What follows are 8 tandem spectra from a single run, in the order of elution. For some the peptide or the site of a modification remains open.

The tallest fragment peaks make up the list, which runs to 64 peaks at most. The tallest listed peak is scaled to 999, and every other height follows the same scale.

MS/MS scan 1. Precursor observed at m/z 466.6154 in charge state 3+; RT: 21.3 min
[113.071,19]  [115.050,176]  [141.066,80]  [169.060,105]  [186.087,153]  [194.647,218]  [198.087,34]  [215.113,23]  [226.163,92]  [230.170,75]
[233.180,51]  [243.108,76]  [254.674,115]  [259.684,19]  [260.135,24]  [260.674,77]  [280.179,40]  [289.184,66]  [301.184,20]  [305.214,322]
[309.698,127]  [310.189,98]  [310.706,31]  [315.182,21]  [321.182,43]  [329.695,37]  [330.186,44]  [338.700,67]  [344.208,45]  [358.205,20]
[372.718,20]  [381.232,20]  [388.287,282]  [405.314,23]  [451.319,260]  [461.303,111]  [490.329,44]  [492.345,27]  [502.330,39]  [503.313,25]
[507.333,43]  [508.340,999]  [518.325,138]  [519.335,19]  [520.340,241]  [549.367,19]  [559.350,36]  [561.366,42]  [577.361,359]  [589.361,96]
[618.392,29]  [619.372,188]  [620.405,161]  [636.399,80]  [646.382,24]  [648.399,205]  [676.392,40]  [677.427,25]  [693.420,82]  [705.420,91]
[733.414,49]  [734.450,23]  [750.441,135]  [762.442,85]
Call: SK(tmtpro)GAGGQGK(tmtpro)
Confidence: high
Could also be: none close
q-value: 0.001
Species: Homo sapiens
Measured neutral mass: 1396.824 Da
Order taken from the database: S1-K2
Assignments: 115.050 int. GG; 186.087 int. GQ; 226.163 y1^2+; 243.108 int. GGQ; 254.674 y2^2+; 260.674 b2^2+; 280.179 b3-H2O^2+; 289.184 b3^2+; 305.214 intact tag; 310.189 y3-NH3^2+; 338.700 y4-NH3^2+; 344.208 b5-H2O^2+; 372.718 b6-H2O^2+; 451.319 y1; 490.329 y2-H2O; 492.345 a2; 502.330 b2-H2O; 503.313 b2-NH3; 508.340 y2; 520.340 b2; 549.367 a3; 559.350 b3-H2O; 561.366 int. K(tmtpro)GA; 577.361 b3; 618.392 y3-H2O; 619.372 y3-NH3; 620.405 a4; 636.399 y3; 648.399 b4; 676.392 y4-NH3; 677.427 a5; 693.420 y4; 705.420 b5; 733.414 y5-NH3; 734.450 a6; 750.441 y5; 762.442 b6

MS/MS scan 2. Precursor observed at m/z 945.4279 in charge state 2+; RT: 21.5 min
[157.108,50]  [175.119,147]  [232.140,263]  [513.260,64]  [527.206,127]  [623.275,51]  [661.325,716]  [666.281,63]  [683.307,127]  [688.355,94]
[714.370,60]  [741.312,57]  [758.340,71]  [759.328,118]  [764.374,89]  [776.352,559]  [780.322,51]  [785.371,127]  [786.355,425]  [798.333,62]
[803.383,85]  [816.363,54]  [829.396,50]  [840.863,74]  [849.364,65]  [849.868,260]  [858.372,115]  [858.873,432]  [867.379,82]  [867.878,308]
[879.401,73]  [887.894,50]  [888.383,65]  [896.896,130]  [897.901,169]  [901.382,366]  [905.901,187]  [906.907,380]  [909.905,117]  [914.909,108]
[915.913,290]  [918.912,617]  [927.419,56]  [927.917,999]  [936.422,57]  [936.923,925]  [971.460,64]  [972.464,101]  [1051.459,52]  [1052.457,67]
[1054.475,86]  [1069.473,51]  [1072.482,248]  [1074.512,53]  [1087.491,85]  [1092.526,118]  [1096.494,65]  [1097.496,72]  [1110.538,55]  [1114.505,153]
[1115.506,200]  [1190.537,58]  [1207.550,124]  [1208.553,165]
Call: (tmtpro)-GETGDDGRDGVGSEGR + a sodium ion in place of a proton (+21.982 Da) (site open)
Confidence: low
Could also be: none close
Measured neutral mass: 1888.841 Da
Assignments: 157.108 y1-H2O; 175.119 y1; 232.140 y2; 513.260 b2; 661.325 y7; 758.340 y8-H2O; 759.328 y8-NH3; 776.352 y8; 786.355 b5; 849.364 b15-H2O^2+; 858.372 b15^2+; 901.382 b6; 936.422 precursor-H2O^2+; 936.923 precursor-NH3^2+; 971.460 y10-H2O; 1096.494 b8-H2O; 1097.496 b8-H2O isotope; 1114.505 b8; 1115.506 b8 isotope

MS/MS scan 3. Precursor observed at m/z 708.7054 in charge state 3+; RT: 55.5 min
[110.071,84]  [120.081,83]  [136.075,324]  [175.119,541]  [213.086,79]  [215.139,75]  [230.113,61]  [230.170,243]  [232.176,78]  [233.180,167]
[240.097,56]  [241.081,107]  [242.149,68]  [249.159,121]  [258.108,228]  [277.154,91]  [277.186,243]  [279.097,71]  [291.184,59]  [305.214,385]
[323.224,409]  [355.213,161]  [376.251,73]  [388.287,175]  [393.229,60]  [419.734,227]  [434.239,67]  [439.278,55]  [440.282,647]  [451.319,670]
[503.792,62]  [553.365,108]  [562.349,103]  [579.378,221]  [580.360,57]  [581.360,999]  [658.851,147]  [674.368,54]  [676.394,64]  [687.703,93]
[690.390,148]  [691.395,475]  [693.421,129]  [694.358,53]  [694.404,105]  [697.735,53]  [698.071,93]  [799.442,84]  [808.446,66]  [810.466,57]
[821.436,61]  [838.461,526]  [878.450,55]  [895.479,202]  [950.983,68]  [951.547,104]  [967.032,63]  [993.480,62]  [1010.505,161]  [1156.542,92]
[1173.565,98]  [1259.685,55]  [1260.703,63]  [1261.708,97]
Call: (tmtpro)-YLQEIYN(deam)SN(deam)NQK(tmtpro)
Confidence: medium
Could also be: (tmtpro)-YLQEIYN(deam)SNN(deam)QK(tmtpro), very low
Species: Homo sapiens
Measured neutral mass: 2123.094 Da
Assignments, assuming the first: 136.075 Y immonium; 230.113 int. QE-CO; 240.097 int. QE-H2O; 242.149 int. LQ; 249.159 int. IY-CO; 258.108 int. QE; 277.154 int. IY; 279.097 int. YN(deam); 305.214 intact tag; 440.282 a1; 451.319 y1; 553.365 a2; 562.349 y2-NH3; 579.378 y2; 581.360 b2; 676.394 y3-NH3; 693.421 y3; 808.446 y4; 810.466 a4; 821.436 b4-NH3; 838.461 b4; 878.450 y5-NH3; 895.479 y5; 951.547 b5; 993.480 y6-NH3; 1010.505 y6; 1156.542 y7-NH3; 1173.565 y7

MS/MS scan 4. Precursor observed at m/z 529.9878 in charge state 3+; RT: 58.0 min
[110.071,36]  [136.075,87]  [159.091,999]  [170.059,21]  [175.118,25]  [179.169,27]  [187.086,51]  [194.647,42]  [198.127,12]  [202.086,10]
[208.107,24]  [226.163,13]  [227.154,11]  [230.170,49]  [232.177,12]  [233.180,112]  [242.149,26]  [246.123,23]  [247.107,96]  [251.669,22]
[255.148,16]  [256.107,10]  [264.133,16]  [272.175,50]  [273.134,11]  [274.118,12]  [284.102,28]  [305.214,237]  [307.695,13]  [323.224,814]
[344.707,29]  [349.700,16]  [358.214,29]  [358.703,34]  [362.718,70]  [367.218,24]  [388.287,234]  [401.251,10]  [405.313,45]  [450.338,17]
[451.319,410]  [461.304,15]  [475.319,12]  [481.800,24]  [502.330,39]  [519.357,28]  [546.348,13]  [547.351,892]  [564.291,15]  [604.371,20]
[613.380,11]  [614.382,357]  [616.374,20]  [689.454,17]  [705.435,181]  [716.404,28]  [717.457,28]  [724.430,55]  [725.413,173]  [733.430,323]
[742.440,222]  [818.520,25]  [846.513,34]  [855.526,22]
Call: K(tmtpro)NWIQYK(tmtpro)
Confidence: medium
Could also be: none close
Measured neutral mass: 1586.942 Da
Assignments: 136.075 Y immonium; 159.091 W immonium; 226.163 y1^2+; 242.149 int. IQ; 305.214 intact tag; 307.695 y2^2+; 358.214 b3-H2O^2+; 358.703 b3-NH3^2+; 367.218 b3^2+; 405.313 a1; 451.319 y1; 519.357 a2; 547.351 b2; 614.382 y2; 705.435 a3; 716.404 b3-NH3; 724.430 y3-H2O; 725.413 y3-NH3; 733.430 b3; 742.440 y3; 818.520 a4; 846.513 b4; 855.526 y4

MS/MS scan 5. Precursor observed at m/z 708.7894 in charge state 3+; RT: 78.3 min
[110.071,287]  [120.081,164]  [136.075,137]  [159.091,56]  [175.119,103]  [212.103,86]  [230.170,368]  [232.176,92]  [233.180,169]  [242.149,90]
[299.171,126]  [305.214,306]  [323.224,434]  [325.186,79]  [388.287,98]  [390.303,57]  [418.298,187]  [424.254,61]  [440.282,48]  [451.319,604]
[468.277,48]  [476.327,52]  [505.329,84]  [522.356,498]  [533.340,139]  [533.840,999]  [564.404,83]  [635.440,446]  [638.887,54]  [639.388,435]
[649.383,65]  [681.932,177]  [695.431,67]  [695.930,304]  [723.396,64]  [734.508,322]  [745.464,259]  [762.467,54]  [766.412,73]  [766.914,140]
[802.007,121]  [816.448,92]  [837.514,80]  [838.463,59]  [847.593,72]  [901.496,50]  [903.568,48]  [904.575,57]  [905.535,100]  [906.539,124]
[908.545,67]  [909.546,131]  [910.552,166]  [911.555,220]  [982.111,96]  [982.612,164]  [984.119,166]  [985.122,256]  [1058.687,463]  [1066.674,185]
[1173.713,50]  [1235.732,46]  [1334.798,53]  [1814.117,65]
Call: no peptide assigned
Measured neutral mass: 2123.346 Da

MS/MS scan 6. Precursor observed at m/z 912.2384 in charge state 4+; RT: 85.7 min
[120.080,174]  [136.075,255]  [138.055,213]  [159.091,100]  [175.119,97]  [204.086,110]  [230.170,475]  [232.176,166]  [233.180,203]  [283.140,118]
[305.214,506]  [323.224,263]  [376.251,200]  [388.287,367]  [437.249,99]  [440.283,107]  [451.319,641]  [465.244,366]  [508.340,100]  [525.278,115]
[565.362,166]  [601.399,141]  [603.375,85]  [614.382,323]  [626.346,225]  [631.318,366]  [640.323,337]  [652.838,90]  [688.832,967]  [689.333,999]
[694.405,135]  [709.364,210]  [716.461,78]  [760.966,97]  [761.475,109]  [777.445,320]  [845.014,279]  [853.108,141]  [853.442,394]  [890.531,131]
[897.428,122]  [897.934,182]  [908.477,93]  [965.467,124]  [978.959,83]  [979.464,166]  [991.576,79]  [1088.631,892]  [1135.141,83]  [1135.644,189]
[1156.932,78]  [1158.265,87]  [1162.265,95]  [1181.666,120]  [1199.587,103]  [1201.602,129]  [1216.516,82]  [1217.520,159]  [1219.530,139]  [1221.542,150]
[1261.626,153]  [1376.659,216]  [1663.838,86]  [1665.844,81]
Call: (tmtpro)-C(cam)PFPSRPDN(deam)GFVNYPAK(tmtpro)PTLYYK(tmtpro) as its M+1 isotope
Confidence: fairly high
Could also be: none close
Species: Homo sapiens
Measured neutral mass: 3644.924 Da (M+1 peak)
Order taken from the database: P2-F3, P4-R6, P7-D8, G10-N13, P15-A16
Assignments: 120.080 F immonium; 136.075 Y immonium; 305.214 intact tag; 437.249 a1; 451.319 y1; 465.244 b1; 525.278 b6^2+; 601.399 int. PAK(tmtpro); 614.382 y2; 631.318 b8^2+; 688.832 b9^2+; 689.333 b9^2+ isotope; 709.364 b3; 760.966 y7^2+; 777.445 y3; 845.014 y9^2+; 853.108 b17^3+; 853.442 b17^3+ isotope; 890.531 y4; 897.428 b13^2+; 897.934 b13^2+ isotope; 978.959 b14^2+; 979.464 b14^2+ isotope; 991.576 y5; 1088.631 y6; 1135.141 y14^2+; 1135.644 y14^2+ isotope; 1261.626 b8; 1376.659 b9

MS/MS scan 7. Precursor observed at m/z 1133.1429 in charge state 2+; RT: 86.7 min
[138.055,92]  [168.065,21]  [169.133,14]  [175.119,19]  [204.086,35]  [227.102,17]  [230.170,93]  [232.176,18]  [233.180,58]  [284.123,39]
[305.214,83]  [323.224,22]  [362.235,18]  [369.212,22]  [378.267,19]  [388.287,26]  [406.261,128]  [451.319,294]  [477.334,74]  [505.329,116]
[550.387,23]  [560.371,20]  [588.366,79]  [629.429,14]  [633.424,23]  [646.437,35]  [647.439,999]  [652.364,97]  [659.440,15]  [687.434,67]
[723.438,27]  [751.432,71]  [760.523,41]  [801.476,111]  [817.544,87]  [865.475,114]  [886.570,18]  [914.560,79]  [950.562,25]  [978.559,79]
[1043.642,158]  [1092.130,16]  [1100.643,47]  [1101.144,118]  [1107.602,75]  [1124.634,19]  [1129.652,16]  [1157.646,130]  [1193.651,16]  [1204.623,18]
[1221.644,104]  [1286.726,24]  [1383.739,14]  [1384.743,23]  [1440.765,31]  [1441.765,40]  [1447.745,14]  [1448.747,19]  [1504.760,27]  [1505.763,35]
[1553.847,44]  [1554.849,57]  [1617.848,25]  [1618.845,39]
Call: (tmtpro)-TVM(ox)VNIENPEGIPVK(tmtpro) as its M+1 isotope
Confidence: high
Could also be: none close
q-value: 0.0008
Species: Homo sapiens
Measured neutral mass: 2264.271 Da (M+1 peak)
Order taken from the database: P9-E10
Assignments: 227.102 int. PE; 284.123 int. PEG; 305.214 intact tag; 378.267 a1; 406.261 b1; 451.319 y1; 477.334 a2; 505.329 b2; 550.387 y2; 588.366 b3-CH4SO; 629.429 y3-H2O; 647.439 y3; 652.364 b3; 687.434 b4-CH4SO; 723.438 a4; 751.432 b4; 760.523 y4; 801.476 b5-CH4SO; 817.544 y5; 865.475 b5; 914.560 b6-CH4SO; 950.562 a6; 978.559 b6; 1043.642 y7; 1100.643 precursor-CH4SO^2+; 1101.144 precursor-CH4SO^2+ isotope; 1107.602 b7; 1157.646 b8-CH4SO; 1193.651 a8; 1204.623 b8-NH3; 1221.644 b8; 1286.726 y9; 1383.739 b10-CH4SO; 1384.743 b10-CH4SO isotope; 1440.765 b11-CH4SO; 1441.765 b11-CH4SO isotope; 1447.745 b10; 1448.747 b10 isotope; 1504.760 b11; 1505.763 b11 isotope; 1553.847 b12-CH4SO; 1554.849 b12-CH4SO isotope; 1617.848 b12; 1618.845 b12 isotope

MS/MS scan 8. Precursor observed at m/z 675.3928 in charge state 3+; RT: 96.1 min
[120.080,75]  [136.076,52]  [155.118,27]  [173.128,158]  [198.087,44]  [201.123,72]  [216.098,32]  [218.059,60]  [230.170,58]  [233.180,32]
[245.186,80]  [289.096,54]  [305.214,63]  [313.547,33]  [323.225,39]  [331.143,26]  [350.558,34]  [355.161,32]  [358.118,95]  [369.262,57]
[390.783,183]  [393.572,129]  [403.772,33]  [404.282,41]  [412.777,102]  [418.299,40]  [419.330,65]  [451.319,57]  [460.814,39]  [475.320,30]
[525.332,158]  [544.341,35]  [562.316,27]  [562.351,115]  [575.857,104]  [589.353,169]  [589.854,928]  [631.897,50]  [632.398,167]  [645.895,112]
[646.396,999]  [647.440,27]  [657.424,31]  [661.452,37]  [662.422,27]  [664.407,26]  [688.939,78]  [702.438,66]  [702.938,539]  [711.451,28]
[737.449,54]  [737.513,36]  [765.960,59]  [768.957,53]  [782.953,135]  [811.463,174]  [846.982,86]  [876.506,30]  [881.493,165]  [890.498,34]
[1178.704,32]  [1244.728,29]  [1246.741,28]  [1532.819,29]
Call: (tmtpro)-K(tmtpro)SPQELLC(cam)GASLI
Confidence: high
Could also be: none close
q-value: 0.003
Measured neutral mass: 2023.157 Da
Order taken from the database: P3-Q4
Assignments: 173.128 int. SL-CO; 198.087 int. GAS-H2O; 201.123 int. SL; 216.098 int. GAS; 218.059 int. C(cam)G; 245.186 y2; 289.096 int. C(cam)GA; 305.214 intact tag; 331.143 int. LC(cam)G; 355.161 int. PQE; 369.262 b1^2+; 403.772 b2-H2O^2+; 412.777 b2^2+; 525.332 b4^2+; 589.854 b5^2+; 646.396 b6^2+; 702.938 b7^2+; 737.513 b1; 782.953 b8^2+; 811.463 b9^2+; 846.982 b10^2+; 881.493 b11-H2O^2+; 890.498 b11^2+; 1178.704 b5

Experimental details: The origin of the sample is Homo sapiens. For digestion, trypsin was used. MS/MS on Orbitrap Exploris 480, fragmentation by HCD.